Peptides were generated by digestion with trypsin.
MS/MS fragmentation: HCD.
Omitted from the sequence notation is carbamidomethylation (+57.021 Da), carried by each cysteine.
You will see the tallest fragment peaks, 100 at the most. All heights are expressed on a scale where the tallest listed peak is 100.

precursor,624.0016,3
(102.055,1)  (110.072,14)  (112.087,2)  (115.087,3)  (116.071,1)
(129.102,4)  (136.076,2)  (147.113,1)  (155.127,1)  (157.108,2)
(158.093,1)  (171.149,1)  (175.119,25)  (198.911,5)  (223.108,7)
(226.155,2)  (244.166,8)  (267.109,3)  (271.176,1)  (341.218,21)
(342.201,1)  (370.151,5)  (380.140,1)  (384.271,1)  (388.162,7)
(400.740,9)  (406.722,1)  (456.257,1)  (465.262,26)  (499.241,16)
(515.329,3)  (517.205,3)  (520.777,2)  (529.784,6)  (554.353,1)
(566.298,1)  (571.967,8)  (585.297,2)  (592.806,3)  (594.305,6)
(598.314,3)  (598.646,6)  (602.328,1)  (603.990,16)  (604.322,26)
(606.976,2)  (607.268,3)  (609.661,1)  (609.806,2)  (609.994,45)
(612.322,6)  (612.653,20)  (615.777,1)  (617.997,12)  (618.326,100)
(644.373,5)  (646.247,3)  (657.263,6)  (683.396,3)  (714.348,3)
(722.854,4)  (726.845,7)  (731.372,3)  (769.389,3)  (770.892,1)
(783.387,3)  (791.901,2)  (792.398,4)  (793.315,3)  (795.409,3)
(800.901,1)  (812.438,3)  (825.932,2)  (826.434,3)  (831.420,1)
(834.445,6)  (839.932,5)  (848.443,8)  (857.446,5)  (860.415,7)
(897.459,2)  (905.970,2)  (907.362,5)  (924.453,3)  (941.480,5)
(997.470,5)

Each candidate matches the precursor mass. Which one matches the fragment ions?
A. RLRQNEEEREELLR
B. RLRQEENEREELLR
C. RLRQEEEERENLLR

RLRQEEEERENLLR, candidate C. Matched b and y ions stand at 7 for A, 13 for B and 18 for C.

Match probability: 0.99
Fragment matches: immonium E = 102.055 | immonium R-NH3 = 112.087 | y1-H2O = 157.108 | y1-NH3 = 158.093 | y1 = 175.119 | y2-NH3 = 271.176 | int NLL = 341.218 | b5^2 = 342.201 | y6^2 = 400.740 | b6^2 = 406.722 | y7-H2O^2 = 456.257 | y7^2 = 465.262 | y4 = 515.329 | y8-H2O^2 = 520.777 | y8^2 = 529.784 | b4 = 554.353 | y13^3 = 571.967 | y9-H2O^2 = 585.297 | y9^2 = 594.305 | prec-H2O^3 = 617.997 | prec-NH3^3 = 618.326 | y5 = 644.373 | b5 = 683.396 | y11-NH3^2 = 714.348 | y11^2 = 722.854 | b11-NH3^2 = 726.845 | b12-NH3^2 = 783.387 | b12^2 = 791.901 | y12-NH3^2 = 792.398 | b6-NH3 = 795.409 | y12^2 = 800.901 | b6 = 812.438 | b13-NH3^2 = 839.932 | b13^2 = 848.443 | y13^2 = 857.446 | b7-NH3 = 924.453 | b7 = 941.480